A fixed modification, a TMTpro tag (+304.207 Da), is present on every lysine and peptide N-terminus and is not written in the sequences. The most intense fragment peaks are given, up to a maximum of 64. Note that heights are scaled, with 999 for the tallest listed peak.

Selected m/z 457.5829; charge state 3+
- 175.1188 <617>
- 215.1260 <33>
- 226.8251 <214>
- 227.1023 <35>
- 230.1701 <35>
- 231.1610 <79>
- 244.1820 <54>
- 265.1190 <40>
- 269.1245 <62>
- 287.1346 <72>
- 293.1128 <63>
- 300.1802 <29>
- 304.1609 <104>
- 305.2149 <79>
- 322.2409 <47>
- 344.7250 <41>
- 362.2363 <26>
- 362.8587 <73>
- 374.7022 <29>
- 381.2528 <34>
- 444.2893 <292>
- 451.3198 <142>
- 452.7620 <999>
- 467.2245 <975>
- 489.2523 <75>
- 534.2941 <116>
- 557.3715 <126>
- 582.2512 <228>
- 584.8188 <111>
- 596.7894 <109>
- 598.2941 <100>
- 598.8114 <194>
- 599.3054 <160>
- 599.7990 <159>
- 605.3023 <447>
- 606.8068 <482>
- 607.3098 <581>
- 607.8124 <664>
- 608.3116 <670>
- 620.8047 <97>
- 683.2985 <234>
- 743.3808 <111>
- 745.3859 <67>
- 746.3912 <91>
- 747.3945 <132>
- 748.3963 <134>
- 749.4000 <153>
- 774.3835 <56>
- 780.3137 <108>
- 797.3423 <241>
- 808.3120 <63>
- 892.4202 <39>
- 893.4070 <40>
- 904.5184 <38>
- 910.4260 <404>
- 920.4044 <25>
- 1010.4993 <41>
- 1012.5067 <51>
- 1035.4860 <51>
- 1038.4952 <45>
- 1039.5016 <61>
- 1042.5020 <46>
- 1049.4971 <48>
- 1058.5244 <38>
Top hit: RLNTDYER
Confidence: very strong
Other possibilities: none
Modified residues: only the fixed ones; Formula: C52[13C]7H96N16[15N]2O19; Theoretical neutral mass: 1369.7275 Da; Mass error: -0.4 ppm; Intensity explained: 45%; Organism: Bdellovibrio bacteriovorus; Observed mass: 1369.727 Da
Fragment ions:
- y1, 175.12
- b1^2+, 231.16
- int(YE-CO), 265.12
- y2-NH3, 287.13
- int(YE), 293.11
- y2, 304.16
- tag ion, 305.21
- b3^2+, 344.73
- b5^2+, 452.76
- y3, 467.22
- b6^2+, 534.29
- b2-NH3, 557.37
- y4, 582.25
- b7^2+, 598.81
- y5, 683.30
- y6-NH3, 780.31
- y6, 797.34
- y7-H2O, 892.42
- y7-NH3, 893.41
- b5, 904.52
- y7, 910.43

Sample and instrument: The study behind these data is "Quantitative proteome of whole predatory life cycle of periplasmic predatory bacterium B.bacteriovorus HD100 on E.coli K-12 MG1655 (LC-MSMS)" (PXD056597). Sample: Bdellovibrio bacteriovorus HD100. Sample conditions: strain: HD100 and K-12 MG1655; material: cell pellet; genotype: wild type; medium: Ca/HEPES buffer. Protease used: trypsin. What were the spectra measured on? Orbitrap Fusion Lumos.